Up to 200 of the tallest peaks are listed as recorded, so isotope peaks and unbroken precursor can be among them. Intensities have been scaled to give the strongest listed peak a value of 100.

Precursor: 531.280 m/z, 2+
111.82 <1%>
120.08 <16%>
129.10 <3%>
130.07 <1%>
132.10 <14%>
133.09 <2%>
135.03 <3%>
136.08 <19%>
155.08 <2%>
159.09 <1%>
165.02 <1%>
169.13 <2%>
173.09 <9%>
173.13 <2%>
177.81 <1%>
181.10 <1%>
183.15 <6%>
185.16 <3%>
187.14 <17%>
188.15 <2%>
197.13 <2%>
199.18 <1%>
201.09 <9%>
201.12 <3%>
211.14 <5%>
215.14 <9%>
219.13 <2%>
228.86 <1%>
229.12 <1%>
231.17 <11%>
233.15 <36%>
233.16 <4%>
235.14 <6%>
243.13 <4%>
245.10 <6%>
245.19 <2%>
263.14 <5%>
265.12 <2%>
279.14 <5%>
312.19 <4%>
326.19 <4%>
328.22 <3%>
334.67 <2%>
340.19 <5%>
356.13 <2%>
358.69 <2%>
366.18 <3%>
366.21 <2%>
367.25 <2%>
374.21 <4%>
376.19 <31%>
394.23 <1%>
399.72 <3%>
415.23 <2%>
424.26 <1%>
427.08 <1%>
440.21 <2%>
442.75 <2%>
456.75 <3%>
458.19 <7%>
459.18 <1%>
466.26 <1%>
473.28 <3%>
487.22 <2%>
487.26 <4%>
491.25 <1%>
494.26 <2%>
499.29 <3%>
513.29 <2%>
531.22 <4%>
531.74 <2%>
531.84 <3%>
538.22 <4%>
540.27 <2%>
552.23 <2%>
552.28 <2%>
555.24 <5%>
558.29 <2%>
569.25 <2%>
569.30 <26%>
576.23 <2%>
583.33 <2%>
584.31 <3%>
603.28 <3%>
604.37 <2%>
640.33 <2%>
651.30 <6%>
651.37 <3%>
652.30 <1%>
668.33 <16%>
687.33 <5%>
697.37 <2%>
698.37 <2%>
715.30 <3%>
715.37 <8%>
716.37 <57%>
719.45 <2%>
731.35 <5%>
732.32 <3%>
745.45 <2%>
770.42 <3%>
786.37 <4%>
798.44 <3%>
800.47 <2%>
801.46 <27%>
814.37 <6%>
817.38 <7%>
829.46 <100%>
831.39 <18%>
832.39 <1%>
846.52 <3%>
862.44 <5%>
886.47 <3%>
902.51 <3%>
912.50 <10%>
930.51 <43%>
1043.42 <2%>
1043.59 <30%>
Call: VEDNPLYVL
Estimated confidence: 0.90
PTMs: none; Chemical formula: C49H76N10O16; Theoretical neutral mass: 1060.5441 Da; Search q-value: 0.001; From protein: Mast cell carboxypeptidase A (CPA3, P15088); Protein positions: 149-157; Neutral mass: 1060.545 Da; Order not fixed by the main ion series: V1-E2, D3-N4
Annotation:
132.10 y1
136.08 imm(Y)
201.12 a2
229.12 b2
231.17 y2
394.23 y3
458.19 b4
538.22 b5-NH3
555.24 b5
604.37 y5
640.33 a6
651.30 b6-NH3
652.30 b6-NH3 isotope
668.33 b6
814.37 b7-NH3
831.39 b7
832.39 b7 isotope
Probable second peptide in the scan: AEFPLEPM[Oxidation]L [z=2] - b2 201.09, y2 279.14, y3 376.19, b5 558.29, b6 687.33, y7 862.44

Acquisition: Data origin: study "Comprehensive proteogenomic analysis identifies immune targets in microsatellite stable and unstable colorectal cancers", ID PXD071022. This sample is of Homo sapiens origin. Measurement was carried out with no protease digestion. Mass spectrometer used: Orbitrap Ascend.